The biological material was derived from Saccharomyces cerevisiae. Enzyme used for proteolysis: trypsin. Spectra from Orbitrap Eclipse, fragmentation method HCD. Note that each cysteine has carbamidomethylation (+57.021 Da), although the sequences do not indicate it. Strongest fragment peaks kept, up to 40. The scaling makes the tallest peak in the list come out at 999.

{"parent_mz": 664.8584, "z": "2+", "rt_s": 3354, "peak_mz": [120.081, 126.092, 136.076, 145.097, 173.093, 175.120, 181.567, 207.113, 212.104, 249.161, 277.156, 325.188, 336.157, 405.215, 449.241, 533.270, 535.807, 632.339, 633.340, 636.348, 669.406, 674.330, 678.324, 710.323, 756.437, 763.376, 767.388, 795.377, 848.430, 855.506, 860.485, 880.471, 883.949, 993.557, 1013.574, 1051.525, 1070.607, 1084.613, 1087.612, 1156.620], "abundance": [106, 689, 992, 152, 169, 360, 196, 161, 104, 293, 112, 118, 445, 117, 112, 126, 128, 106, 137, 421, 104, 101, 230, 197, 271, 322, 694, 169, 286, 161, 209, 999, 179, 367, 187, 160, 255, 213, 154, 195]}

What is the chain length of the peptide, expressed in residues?
Residue count: 10.

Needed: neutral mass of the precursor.
It is 1327.702 Da, since (m/z − 1.00728) × 2 gives that value.

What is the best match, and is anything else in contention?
{"TAYILMYQK[Acetyl]R": "99%"}

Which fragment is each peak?
imm K(ac)-NH3: 126.092
imm Y: 136.076
a2: 145.097
b2: 173.093
y1: 175.120
int YI-CO: 249.161
int YI: 277.156
b3: 336.157
b4: 449.241
y4: 636.348
y5: 767.388
y6: 880.471
y7: 993.557
y8: 1156.620

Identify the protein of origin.
Ubiquitin carboxyl-terminal hydrolase 3 (UBP3, Q01477), residues 902 to 911.

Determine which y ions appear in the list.
y1, y4, y5, y6, y7 and y8.

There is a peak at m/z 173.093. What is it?
m/z 173.093 corresponds to b2, i.e. the first 2 residues (TA), charge 1+.

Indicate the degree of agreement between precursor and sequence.
The calculated m/z is 664.8552, so the error is +4.8 ppm.